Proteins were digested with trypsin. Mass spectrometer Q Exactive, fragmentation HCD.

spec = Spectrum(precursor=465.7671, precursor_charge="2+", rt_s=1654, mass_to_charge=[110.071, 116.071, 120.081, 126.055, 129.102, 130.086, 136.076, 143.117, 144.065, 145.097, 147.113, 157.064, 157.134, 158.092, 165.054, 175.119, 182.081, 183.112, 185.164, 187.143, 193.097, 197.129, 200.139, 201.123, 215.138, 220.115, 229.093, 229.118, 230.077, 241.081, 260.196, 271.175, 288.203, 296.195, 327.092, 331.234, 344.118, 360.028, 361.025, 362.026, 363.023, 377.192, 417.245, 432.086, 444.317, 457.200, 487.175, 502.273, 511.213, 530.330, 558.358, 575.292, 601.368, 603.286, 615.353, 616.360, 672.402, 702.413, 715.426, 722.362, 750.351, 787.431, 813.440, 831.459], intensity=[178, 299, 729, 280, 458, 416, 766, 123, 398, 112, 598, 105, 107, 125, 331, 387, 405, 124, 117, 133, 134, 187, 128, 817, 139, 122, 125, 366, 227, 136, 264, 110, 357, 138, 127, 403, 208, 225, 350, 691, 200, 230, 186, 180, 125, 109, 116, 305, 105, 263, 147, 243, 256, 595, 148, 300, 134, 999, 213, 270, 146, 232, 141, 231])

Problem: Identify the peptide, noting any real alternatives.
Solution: {"VETALELR": "secure, 99%"}

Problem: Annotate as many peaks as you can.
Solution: 175.119 y1 +R, 288.203 y2 +L, 417.245 y3 +E, 530.330 y4 +L, 601.368 y5 +A, 702.413 y6 +T, 831.459 y7 +E, 229.118 b2 +VE, 158.092 y1-NH3, 271.175 y2-NH3, 813.440 y7-H2O, 201.123 a2

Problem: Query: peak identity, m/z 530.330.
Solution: m/z 530.330: y4, the last 4 residues (LELR), charge 1+.

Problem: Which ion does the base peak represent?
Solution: That peak, m/z 702.413, is y6: the last 6 residues (TALELR), charge 1+.

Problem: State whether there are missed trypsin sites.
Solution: None.